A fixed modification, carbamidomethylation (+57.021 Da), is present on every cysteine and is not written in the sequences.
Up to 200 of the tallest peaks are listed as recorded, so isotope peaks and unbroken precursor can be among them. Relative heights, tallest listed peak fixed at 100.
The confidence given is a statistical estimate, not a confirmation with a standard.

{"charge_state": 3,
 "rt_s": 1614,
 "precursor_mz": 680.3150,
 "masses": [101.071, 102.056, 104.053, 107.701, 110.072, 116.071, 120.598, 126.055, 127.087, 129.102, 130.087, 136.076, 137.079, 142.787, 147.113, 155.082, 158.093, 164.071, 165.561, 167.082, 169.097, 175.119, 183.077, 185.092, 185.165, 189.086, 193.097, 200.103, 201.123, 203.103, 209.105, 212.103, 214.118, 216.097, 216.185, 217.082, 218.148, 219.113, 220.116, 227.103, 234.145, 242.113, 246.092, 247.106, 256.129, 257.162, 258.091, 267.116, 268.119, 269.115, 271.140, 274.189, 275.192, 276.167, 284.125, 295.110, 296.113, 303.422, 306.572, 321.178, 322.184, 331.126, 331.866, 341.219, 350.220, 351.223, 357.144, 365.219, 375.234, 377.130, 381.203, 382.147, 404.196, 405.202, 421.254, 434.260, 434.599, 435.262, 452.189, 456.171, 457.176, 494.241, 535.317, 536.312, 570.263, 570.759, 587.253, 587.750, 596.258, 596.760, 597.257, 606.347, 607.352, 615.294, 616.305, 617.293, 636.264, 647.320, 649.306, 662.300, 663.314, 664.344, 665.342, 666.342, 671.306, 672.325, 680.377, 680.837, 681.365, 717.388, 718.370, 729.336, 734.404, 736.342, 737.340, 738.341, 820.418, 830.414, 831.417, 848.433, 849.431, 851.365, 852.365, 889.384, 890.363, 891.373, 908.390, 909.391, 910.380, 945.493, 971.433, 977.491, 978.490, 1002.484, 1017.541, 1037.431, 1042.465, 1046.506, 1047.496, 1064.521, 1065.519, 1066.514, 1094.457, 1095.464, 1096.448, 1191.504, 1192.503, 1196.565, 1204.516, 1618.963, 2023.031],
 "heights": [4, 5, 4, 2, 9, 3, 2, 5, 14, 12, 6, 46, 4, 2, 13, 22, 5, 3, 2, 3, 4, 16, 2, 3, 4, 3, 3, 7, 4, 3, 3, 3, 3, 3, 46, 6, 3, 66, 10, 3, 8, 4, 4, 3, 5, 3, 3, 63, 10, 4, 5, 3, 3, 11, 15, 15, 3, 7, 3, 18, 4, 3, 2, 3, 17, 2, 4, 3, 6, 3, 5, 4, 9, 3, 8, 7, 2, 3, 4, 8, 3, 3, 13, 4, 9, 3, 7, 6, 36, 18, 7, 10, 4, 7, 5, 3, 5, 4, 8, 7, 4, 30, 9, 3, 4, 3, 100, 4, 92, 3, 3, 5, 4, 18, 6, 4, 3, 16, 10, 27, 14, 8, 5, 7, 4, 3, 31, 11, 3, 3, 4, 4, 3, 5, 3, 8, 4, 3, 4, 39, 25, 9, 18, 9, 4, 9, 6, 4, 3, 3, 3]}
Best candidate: VLHANEPSPGEGDSNCVTR 99%
Mods: only the fixed ones
Molecular formula: C82H131N27O32S
Theoretical neutral mass: 2037.9174 Da
Precursor error: +2.8 ppm
Matched intensity: 32%
Protein: Ceruloplasmin (Cp, Q61147)
Protein positions: 158-176
Species: Mus musculus
Termini: one end was not made by the enzyme
Peak labels: {"175.119": "y1", "276.167": "y2", "375.234": "y3", "649.306": "y5", "736.342": "y6", "851.365": "y7", "908.390": "y8", "1037.431": "y9", "1094.457": "y10", "1191.504": "y11", "596.258": "y11(2+)", "350.220": "b3", "421.254": "b4", "664.344": "b6", "381.203": "b7(2+)", "848.433": "b8", "945.493": "b9", "1002.484": "b10", "158.093": "y1-NH3", "587.253": "y11-H2O(2+)", "647.320": "b6-NH3", "830.414": "b8-H2O", "185.165": "a2", "242.113": "int SPG", "284.125": "int PGE", "452.189": "int HANE", "456.171": "int PGEGD", "102.056": "immonium E", "110.072": "immonium H", "351.223": "b3 iso1", "457.176": "int PGEGD iso1", "587.750": "y11-H2O(2+) iso1", "596.760": "y11(2+) iso1", "597.257": "y11(2+) iso2", "665.342": "b6 iso1", "666.342": "b6 iso2", "737.340": "y6 iso1", "738.341": "y6 iso2", "831.417": "b8-H2O iso1", "849.431": "b8 iso1", "852.365": "y7 iso1", "909.391": "y8 iso1", "1095.464": "y10 iso1", "1192.503": "y11 iso1"}

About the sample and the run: Organisms in this study: Homo sapiens and Mus musculus. The digestion used trypsin. Fragmentation mode: HCD.